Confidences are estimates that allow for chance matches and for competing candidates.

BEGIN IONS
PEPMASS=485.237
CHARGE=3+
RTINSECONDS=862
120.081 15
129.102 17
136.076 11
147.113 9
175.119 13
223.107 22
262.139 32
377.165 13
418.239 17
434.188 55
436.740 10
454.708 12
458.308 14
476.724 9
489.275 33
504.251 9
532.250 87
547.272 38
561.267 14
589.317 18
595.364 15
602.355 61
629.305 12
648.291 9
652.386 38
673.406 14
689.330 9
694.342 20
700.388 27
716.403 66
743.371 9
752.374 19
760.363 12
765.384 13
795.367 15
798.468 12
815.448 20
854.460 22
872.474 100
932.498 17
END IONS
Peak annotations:
147.113	y1 +K
262.139	y2 +D
377.165	y3 +N[+0.9840]
434.188	y4 +G
547.272	y5 +I
694.342	y6 +F
765.384	y7 +A
561.267	b5
689.330	b6 +Q
760.363	b7 +A
129.102	y1-H2O
120.081	imm(F)
First choice: MKETAQAFIGN[+0.9840]DK
Assignment confidence: 98%
Not ruled out: nothing close
Formula: C62H100N16O22S | Calculated monoisotopic mass: 1452.6919 Da | Intensity explained: 26% | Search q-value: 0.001 | Precursor neutral mass: 1452.689 Da

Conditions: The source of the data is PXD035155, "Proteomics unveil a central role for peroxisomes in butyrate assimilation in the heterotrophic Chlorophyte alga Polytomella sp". Material from Polytomella sp. SAG 198.80 was analysed. Sample conditions: strain: SAG 198.80; material: cells; medium: HBP medium with butyrate (1 gC/L); time: exponential growth phase. Proteolytic enzyme: trypsin. Tandem mass spectra were obtained on Q Exactive HF.